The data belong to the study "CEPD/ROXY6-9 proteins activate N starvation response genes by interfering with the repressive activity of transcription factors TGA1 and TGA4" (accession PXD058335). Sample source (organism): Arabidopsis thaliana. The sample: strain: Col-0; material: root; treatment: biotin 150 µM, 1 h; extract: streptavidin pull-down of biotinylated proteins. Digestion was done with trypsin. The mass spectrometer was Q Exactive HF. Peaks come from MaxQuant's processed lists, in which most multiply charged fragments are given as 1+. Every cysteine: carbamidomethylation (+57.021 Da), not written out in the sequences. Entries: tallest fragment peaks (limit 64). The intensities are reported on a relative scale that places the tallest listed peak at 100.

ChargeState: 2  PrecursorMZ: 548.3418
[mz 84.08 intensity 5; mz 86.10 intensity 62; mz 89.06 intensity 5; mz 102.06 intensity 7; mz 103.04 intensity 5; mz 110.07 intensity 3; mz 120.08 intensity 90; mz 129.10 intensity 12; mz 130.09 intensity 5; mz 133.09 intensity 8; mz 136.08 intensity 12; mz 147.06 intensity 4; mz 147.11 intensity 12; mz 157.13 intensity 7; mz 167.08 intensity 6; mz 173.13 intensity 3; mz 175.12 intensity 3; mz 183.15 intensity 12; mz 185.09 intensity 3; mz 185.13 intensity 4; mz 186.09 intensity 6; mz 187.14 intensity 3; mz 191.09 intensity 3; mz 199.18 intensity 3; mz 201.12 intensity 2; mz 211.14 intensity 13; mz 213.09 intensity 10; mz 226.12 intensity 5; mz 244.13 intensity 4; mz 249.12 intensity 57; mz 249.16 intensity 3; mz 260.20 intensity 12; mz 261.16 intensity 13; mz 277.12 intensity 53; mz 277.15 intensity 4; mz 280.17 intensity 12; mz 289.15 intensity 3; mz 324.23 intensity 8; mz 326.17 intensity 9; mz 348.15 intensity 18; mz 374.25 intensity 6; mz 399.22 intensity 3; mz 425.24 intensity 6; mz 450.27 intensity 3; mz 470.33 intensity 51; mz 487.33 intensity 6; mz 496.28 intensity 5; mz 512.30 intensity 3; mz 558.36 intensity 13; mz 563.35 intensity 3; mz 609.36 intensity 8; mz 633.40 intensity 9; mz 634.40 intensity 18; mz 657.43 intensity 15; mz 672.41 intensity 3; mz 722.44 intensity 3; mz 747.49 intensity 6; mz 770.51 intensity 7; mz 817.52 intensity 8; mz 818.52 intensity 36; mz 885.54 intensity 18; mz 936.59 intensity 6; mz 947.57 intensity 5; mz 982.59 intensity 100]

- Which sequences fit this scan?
  1. IPS[+27.9949]IVALINK (fairly high, 90%)

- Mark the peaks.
  y9 (982.59), L/I immonium (86.10), y8 (885.54), y6 (657.43), y2 (261.16), b2 (211.14), y5 (558.36), y1 (147.11), a2 (183.15), y1-H2O (129.10), b3 (326.17), b6 (609.36), b8-H2O (817.52), y7 (770.51), PS[+27.9949]IV internal (425.24), y4 (487.33), PS[+27.9949]IVA internal (496.28), K-NH3 immonium (84.08), y1-NH3 (130.09), y2-NH3 (244.13), S[+27.9949]IVA internal (399.22), b7 (722.44)

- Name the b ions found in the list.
  b2, b3, b6 and b7.

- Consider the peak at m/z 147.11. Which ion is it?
  m/z 147.11 is due to y1, that is, the last residue (K), charge 1+.

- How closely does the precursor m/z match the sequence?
  Calculation gives m/z 548.3422, hence an error of -0.8 ppm.

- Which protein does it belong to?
  Phragmoplastin DRP1C (DRP1C, Q8LF21), residues 300 to 309.